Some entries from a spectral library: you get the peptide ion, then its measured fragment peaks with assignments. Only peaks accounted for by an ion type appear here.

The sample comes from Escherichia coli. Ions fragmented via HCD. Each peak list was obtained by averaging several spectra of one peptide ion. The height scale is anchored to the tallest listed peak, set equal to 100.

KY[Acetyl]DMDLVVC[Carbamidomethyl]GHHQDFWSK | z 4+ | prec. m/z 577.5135
110.072 | 21 immonium H; 120.081 | 68 immonium F; 129.102 | 35 y1-H2O; 130.086 | 14 y1-NH3;
136.076 | 19 immonium Y; 147.113 | 21 y1; 159.092 | 21 immonium W; 234.145 | 33 y2;
420.224 | 11 y3; 449.203 | 13 b3; 542.750 | 10 y8^2; 567.293 | 16 y4;
571.260 | 17 y9^2; 651.277 | 60 y10^2; 677.258 | 22 b5-H2O; 678.249 | 15 b5-NH3;
695.270 | 44 b5; 700.811 | 100 y11^2; 750.345 | 29 y12^2; 790.344 | 23 b6-H2O;
808.349 | 31 b6; 810.372 | 14 y6; 907.430 | 11 b7; 947.437 | 18 y7
How sure: 99%

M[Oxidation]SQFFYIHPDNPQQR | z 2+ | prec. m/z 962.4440
110.072 | 51 immonium H; 120.081 | 27 immonium F; 136.076 | 21 immonium Y; 175.119 | 12 y1;
216.098 | 67 int(SQ); 251.150 | 10 int(IH); 267.149 | 12 int(FF-CO); 295.144 | 25 int(FF);
414.214 | 11 y3-NH3; 427.709 | 10 y7^2; 458.207 | 19 int(FFY); 487.234 | 12 y8-H2O^2;
496.239 | 23 y8^2; 528.289 | 13 y4; 642.332 | 38 y5; 707.847 | 9 y11^2;
757.356 | 8 y6; 781.378 | 10 y12^2; 781.882 | 14 y12^2 iso1; 837.390 | 9 y7-NH3;
854.411 | 100 y7; 991.469 | 26 y8
How sure: 99%